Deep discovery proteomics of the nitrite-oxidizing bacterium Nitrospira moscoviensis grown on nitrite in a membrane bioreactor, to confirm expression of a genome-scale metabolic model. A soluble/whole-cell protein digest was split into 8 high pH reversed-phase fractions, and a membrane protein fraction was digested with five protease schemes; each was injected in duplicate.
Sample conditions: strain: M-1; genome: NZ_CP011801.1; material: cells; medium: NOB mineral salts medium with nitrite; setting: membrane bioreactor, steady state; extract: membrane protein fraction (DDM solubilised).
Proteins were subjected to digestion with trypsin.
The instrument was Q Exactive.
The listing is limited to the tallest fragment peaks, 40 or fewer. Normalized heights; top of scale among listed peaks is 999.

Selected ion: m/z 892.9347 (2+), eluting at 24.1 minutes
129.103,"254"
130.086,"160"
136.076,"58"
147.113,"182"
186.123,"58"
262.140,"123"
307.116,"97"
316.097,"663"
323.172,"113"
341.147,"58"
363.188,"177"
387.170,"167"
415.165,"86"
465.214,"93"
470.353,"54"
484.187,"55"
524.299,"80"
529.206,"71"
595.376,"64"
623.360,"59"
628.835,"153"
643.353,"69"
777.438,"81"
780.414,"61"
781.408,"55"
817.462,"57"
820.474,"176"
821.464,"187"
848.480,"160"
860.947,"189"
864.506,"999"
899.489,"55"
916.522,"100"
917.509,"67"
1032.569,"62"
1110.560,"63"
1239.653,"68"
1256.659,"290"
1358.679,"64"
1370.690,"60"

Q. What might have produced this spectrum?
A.
  [-17.0265]-QGM[+15.9949]VNPQDVRNAITDK (secure)

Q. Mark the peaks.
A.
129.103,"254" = y1-H2O
130.086,"160" = y1-NH3
136.076,"58" = ?
147.113,"182" = y1
186.123,"58" = ?
262.140,"123" = y2
307.116,"97" = ?
316.097,"663" = b3
323.172,"113" = ?
341.147,"58" = int PQD
363.188,"177" = y3
387.170,"167" = a4
415.165,"86" = b4
465.214,"93" = ?
470.353,"54" = ?
484.187,"55" = ?
524.299,"80" = ?
529.206,"71" = b5
595.376,"64" = ?
623.360,"59" = ?
628.835,"153" = y11 2+
643.353,"69" = ?
777.438,"81" = ?
780.414,"61" = ?
781.408,"55" = ?
817.462,"57" = ?
820.474,"176" = ?
821.464,"187" = ?
848.480,"160" = ?
860.947,"189" = ?
864.506,"999" = ?
899.489,"55" = y8-NH3
916.522,"100" = y8
917.509,"67" = ?
1032.569,"62" = ?
1110.560,"63" = ?
1239.653,"68" = ?
1256.659,"290" = y11
1358.679,"64" = b13-CH4SO
1370.690,"60" = ?

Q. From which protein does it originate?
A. Cysteine desulfurase IscS (iscS, A0A0K2GIC1), residues 128 to 143.